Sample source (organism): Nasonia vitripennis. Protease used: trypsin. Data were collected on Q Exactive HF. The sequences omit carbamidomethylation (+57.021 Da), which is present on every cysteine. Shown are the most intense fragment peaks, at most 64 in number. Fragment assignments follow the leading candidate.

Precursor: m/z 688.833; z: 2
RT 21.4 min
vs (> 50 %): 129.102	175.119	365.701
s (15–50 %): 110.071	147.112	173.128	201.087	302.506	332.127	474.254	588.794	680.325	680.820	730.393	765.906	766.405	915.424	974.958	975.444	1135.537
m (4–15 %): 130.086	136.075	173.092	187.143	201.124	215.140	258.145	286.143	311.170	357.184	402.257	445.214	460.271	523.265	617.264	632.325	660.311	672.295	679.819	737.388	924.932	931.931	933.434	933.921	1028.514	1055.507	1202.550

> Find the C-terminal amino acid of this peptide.
Arginine (R).

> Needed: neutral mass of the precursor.
1375.651 Da, calculated as (m/z − 1.00728) × 2.

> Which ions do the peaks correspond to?
175.119 (y1+ +R) | 402.257 (y3+ +AR) | 730.393 (y6+ +QAE) | 365.701 (y6++) | 588.794 (y10++) | 201.087 (b2+ +AE) | 332.127 (b3+ +M) | 445.214 (b4+ +L) | 1202.550 (b11+) | 357.184 (y6-NH3++) | 915.424 (y8-NH3+) | 1028.514 (y9-NH3+) | 173.092 (a2+) | 679.819 (precursor-H2O++) | 680.325 (precursor-NH3++) | 173.128 (internal LS-CO) | 201.124 (internal LS) | 680.820 (precursor-NH3++ isotope)

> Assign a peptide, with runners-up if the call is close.
AEMLSDQAEARR
Posterior probability: 0.99